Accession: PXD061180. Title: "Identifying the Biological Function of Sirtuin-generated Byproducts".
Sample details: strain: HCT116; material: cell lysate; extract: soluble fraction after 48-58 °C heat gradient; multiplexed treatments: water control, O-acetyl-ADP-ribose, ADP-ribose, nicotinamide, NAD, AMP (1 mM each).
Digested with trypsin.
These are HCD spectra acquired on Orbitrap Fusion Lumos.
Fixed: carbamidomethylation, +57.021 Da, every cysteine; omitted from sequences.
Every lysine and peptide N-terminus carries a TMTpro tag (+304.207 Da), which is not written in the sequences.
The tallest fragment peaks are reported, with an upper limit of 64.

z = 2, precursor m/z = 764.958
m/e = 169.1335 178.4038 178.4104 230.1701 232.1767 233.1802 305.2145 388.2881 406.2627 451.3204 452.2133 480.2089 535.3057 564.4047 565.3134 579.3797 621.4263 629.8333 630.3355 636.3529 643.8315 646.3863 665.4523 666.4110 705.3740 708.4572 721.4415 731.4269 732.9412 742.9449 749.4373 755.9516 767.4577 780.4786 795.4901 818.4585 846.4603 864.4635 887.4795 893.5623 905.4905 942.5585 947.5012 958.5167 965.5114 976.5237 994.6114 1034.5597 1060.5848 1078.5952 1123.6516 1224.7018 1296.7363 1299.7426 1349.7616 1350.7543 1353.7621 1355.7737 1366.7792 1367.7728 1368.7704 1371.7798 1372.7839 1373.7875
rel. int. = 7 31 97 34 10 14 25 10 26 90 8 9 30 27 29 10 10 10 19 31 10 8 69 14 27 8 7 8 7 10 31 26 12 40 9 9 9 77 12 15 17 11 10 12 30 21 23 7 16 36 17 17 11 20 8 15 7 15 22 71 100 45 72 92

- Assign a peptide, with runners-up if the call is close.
  TETIDTLK (prob. 99%)

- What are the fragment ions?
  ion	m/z
tag ion	305.2145
b1	406.2627
y1	451.3204
b2	535.3057
y2	564.4047
b3	636.3529
y3	665.4523
a4	721.4415
b4-H2O	731.4269
b4	749.4373
precursor-H2O++	755.9516
y4	780.4786
b5-H2O	846.4603
b5	864.4635
y5	893.5623
b6-H2O	947.5012
b6	965.5114
y6	994.6114
b7-H2O	1060.5848
b7	1078.5952
y7	1123.6516

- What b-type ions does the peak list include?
  b1, b2, b3, b4, b5, b6 and b7.